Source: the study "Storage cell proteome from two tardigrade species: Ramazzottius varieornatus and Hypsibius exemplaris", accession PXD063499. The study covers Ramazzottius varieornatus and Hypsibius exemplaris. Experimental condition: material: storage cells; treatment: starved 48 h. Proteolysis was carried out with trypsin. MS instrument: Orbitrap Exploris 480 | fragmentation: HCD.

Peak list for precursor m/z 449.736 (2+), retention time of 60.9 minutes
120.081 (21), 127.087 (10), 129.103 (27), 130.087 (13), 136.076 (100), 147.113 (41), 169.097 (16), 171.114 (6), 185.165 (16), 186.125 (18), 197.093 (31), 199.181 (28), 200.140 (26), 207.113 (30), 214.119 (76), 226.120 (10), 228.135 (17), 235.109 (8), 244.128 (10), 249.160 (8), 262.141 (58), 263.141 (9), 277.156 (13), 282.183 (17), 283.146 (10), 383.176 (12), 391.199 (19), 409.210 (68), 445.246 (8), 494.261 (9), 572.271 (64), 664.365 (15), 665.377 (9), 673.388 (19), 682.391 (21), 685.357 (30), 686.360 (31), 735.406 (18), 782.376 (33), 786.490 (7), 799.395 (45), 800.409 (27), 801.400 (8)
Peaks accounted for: 136.076 [immonium Y] | 214.119 [b2] | 409.210 [y3] | 572.271 [y4] | 262.141 [y2] | 799.395 [y6] | 147.113 [y1] | 782.376 [y6-17] | 197.093 [b2-17] | 685.357 [y5] | 129.103 [y1-18] | 200.140 [internal-NL-28] | 120.081 [immonium F] | 391.199 [y3-18] | 186.125 [a2] | 228.135 [internal-NL] | 130.087 [y1-17] | 277.156 [internal-LY] | 244.128 [y2-18] | 249.160 [internal-LY-28]
ID: VNLYFDK
Assignment confidence: 50%
Runners-up: VNIYFDK [50%]
The I/L forms fit the peaks equally well.
Neutral mass: 897.457 Da